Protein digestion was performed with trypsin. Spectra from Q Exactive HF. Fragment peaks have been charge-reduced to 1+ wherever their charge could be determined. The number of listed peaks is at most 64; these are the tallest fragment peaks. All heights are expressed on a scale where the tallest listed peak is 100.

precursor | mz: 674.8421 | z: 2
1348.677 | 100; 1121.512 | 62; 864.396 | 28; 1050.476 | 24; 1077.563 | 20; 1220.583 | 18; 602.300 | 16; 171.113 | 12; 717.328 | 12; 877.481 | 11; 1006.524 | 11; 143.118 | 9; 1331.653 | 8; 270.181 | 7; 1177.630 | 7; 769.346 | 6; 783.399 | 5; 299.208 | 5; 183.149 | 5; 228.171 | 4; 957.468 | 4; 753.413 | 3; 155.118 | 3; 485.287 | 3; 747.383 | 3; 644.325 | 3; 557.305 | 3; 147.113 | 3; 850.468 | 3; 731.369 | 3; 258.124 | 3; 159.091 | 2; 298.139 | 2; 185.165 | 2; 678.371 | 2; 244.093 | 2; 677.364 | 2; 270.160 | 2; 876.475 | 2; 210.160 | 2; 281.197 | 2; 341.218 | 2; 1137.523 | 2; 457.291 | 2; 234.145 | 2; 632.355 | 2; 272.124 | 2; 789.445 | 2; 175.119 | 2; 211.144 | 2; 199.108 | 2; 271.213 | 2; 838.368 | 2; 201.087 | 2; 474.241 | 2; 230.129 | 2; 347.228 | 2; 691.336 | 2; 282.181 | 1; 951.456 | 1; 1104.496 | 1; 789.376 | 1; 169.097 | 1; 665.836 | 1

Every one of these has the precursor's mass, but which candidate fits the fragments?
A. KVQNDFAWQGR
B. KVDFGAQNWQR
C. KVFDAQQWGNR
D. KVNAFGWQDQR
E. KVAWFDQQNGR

E

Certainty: 99%
Fragment annotation: y1 = 175.119 | y4 = 474.241 | y5 = 602.300 | y6 = 717.328 | y7 = 864.396 | y8 = 1050.476 | y9 = 1121.512 | y10 = 1220.583 | b2 = 228.171 | b3 = 299.208 | b4 = 485.287 | b5 = 632.355 | b6 = 747.383 | y9-NH3 = 1104.496 | b2-H2O = 210.160 | b2-NH3 = 211.144 | b3-H2O = 281.197 | b3-NH3 = 282.181 | a3 = 271.213 | a4 = 457.291 | prec-H2O^2 = 665.836 | prec = 1348.677 | internal-VA-CO = 143.118 | internal-VA = 171.113 | internal-AW-CO = 230.129 | internal-DQ = 244.093 | internal-AW = 258.124 | imm. W = 159.091